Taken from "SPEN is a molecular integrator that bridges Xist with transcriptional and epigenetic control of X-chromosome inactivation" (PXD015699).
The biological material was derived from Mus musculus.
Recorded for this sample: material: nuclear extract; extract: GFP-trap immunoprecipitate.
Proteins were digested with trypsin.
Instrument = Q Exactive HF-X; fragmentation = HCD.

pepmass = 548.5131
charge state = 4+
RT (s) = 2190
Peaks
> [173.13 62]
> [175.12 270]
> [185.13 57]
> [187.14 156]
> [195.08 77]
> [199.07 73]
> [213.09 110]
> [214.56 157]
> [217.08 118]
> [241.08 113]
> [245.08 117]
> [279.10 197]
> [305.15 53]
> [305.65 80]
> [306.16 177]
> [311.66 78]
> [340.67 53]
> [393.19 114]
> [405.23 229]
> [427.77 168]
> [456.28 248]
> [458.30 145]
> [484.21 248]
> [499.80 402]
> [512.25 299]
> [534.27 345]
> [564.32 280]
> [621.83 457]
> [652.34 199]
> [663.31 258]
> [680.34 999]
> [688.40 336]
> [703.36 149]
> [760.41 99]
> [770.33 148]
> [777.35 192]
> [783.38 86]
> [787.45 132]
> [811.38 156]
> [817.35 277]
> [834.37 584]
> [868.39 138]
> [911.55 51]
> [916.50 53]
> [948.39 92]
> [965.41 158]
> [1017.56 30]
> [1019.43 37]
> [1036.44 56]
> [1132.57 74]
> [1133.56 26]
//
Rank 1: DRPDATNTGMDTEVGLNKEK, very likely
Modifications: none | Molecular formula: C88H147N27O36S | Error: +0.5 ppm | Matched intensity: 11% | Cleavages seen: 7 of 19 | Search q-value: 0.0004 | Measured neutral mass: 2190.023 Da
Identified fragments:
- y6, 688.40
- y7, 787.45
- y8, 916.50
- y9, 1017.56
- y10, 1132.57
- b4, 484.21
- b7, 770.33